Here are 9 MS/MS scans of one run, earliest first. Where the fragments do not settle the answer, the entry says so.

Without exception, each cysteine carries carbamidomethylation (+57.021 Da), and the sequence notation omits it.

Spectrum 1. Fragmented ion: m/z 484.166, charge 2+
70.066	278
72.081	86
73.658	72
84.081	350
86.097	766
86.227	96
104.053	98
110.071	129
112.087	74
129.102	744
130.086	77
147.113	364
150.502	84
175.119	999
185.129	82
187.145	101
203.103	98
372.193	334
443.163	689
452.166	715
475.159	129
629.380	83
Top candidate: no confident match
Precursor neutral mass: 966.317 Da

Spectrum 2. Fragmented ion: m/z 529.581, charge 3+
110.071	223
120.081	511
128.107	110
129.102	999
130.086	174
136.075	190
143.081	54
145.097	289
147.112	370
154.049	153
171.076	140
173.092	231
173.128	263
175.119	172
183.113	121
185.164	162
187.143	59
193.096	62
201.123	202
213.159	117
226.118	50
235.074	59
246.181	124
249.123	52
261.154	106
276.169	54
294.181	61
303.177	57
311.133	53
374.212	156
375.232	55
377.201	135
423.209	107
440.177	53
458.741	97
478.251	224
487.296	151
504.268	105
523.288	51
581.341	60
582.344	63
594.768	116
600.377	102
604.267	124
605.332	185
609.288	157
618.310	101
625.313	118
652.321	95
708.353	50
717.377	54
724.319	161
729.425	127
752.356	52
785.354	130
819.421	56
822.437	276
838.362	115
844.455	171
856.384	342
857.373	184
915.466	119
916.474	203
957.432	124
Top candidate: FKTLDSGNDMTTEK
Reliability: probable
Modifications: none
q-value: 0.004
Precursor neutral mass: 1585.721 Da
Identified fragments: 120.081 immonium F; 129.102 y1-H2O; 130.086 y1-NH3; 147.112 y1; 276.169 b2; 377.201 y3; 423.209 b8-H2O(2+); 478.251 y4; 605.332 b5; 609.288 y5; 724.319 y6; 838.362 y7

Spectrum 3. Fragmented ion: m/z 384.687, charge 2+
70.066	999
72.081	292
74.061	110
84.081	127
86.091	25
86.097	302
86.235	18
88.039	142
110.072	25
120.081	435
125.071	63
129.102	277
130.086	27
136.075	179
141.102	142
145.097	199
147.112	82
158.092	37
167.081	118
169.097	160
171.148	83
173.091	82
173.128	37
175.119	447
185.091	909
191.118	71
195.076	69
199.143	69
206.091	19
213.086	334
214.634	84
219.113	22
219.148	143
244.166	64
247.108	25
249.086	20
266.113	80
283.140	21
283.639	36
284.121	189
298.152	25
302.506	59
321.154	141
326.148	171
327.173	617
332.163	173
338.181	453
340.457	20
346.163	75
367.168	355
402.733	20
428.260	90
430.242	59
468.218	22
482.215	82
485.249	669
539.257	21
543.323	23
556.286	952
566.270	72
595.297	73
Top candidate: no reliable match
Precursor neutral mass: 767.359 Da

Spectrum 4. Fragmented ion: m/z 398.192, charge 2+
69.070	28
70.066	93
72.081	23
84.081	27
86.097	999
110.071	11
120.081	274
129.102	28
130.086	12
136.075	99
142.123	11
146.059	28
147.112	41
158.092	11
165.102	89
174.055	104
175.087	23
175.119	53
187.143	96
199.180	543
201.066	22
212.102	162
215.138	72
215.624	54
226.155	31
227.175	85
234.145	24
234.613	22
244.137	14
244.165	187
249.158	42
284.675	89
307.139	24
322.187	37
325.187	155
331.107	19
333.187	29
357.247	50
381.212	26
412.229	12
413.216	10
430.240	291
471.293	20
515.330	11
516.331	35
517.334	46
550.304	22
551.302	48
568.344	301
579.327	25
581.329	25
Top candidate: not identified
Precursor neutral mass: 794.369 Da

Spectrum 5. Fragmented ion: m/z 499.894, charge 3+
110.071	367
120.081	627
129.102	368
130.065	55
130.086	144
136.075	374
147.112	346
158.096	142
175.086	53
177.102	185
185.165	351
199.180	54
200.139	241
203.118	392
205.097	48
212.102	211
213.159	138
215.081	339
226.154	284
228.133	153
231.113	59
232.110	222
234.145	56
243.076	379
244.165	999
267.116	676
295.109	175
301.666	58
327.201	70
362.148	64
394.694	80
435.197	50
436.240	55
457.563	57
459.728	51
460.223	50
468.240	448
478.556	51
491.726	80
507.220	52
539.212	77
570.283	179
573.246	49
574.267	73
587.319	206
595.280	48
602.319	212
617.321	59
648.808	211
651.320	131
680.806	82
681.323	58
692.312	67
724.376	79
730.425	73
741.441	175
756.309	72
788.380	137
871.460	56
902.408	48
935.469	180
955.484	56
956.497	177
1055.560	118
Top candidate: not identified
Precursor neutral mass: 1496.660 Da

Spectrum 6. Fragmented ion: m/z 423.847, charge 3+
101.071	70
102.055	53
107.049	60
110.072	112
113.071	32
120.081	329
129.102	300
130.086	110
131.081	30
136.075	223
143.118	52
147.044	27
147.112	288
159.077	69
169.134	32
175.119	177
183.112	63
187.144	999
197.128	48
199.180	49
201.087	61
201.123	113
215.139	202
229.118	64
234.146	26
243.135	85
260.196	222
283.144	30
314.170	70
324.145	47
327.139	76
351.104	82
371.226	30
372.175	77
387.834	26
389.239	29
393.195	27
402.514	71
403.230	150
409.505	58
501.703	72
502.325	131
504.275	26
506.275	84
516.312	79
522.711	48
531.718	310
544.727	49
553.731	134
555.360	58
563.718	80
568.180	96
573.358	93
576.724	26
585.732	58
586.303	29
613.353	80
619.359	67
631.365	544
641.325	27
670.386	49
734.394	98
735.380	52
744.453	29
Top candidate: no peptide assigned
Precursor neutral mass: 1268.519 Da

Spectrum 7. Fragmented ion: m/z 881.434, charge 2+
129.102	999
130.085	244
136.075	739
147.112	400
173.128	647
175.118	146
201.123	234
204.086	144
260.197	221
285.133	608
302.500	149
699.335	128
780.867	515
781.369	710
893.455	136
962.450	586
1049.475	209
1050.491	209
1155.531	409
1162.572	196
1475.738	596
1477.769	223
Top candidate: none found
Precursor neutral mass: 1760.853 Da

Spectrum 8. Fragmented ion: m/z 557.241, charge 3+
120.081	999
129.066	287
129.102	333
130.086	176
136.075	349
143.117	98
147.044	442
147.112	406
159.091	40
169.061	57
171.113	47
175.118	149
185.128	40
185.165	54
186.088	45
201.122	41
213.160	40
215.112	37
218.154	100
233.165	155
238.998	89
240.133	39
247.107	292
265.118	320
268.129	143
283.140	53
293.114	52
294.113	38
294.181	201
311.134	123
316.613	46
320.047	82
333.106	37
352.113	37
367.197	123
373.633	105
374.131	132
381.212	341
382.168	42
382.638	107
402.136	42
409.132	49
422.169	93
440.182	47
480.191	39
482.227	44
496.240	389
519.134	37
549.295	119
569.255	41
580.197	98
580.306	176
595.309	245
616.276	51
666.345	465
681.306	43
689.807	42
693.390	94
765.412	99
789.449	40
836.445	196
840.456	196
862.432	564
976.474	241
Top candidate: unassigned
Precursor neutral mass: 1668.701 Da

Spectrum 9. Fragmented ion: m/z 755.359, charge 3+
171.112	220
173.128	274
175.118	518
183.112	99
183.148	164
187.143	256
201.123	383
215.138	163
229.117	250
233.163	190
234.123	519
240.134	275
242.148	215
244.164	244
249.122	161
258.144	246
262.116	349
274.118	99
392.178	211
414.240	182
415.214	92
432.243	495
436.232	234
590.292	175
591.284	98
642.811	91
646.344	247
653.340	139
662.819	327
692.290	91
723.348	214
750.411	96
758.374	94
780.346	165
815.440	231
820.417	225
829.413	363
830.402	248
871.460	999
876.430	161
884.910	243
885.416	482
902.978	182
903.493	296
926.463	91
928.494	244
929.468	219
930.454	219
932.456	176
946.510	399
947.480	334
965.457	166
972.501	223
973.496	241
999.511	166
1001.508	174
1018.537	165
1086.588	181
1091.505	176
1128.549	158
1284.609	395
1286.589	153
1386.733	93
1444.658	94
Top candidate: no confident match
Precursor neutral mass: 2263.055 Da

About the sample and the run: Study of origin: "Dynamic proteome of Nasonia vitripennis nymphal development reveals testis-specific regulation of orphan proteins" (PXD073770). Sample organism: Nasonia vitripennis. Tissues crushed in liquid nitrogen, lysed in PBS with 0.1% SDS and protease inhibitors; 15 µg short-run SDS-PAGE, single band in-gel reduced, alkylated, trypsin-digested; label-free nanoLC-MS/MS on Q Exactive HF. The enzyme used for digestion was trypsin. Acquisition instrument: Q Exactive HF.